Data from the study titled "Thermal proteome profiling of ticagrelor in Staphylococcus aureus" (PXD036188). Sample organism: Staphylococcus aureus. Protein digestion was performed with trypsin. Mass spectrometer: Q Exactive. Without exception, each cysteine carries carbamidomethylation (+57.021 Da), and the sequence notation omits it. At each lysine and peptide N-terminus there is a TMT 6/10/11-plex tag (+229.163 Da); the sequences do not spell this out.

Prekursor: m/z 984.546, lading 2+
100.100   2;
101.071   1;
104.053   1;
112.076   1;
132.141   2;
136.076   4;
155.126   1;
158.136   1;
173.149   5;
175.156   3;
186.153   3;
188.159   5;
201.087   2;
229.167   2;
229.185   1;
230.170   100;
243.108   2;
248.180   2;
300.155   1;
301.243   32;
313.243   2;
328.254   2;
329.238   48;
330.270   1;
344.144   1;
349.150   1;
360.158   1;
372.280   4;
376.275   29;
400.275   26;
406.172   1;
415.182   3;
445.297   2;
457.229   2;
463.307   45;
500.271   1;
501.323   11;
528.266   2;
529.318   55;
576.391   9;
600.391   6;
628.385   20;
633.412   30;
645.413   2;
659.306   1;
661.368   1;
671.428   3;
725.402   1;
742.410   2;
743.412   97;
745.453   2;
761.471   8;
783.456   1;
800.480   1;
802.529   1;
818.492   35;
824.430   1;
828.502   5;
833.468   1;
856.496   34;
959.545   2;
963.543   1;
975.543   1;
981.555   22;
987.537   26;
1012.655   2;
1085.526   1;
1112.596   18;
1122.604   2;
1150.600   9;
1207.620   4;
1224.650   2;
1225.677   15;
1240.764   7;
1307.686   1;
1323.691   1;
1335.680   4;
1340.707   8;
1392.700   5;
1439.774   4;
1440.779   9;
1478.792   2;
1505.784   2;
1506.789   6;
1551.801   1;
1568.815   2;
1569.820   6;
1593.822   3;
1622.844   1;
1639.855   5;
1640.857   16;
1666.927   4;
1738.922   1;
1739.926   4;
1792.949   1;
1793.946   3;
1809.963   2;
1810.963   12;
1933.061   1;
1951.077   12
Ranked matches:
1. VAEVDIMYGQGISK: 0.99
Modified residues: only the fixed ones; Formula: C82[13C]8H148N18[15N]2O26S; Share of listed intensity explained: 84%; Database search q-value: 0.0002; Measured neutral mass: 1967.077 Da; Order not shown by the fragments: none
Matched peaks: Q immonium at 101.071, M immonium at 104.053, Y immonium at 136.076, AE internal at 201.087, intact tag at 230.170, GQG internal at 243.108, AEV internal at 300.155, a1 at 301.243, b1 at 329.238, EVD internal at 344.144, YGQ internal at 349.150, DIM internal at 360.158, a2 at 372.280, y1 at 376.275, b2 at 400.275, YGQG internal at 406.172, AEVD internal at 415.182, y2-18 at 445.297, EVDI internal at 457.229, y2 at 463.307, a3 at 501.323, b3 at 529.318, y3 at 576.391, a4 at 600.391, b4 at 628.385, y4 at 633.412, b5-18 at 725.402, b5 at 743.412, y5 at 761.471, y6-18 at 800.480, y6 at 818.492, a6 at 828.502, b6 at 856.496, a7 at 959.545, y7-18 at 963.543, p-18^2 at 975.543, y7 at 981.555, b7 at 987.537, y8 at 1112.596, a8 at 1122.604, b8 at 1150.600, b9 at 1207.620, y9 at 1225.677, a10 at 1307.686, y10-17 at 1323.691, b10 at 1335.680, y10 at 1340.707, b11 at 1392.700, y11 at 1439.774, b12 at 1505.784, y12-17 at 1551.801, y12 at 1568.815, y13 at 1639.855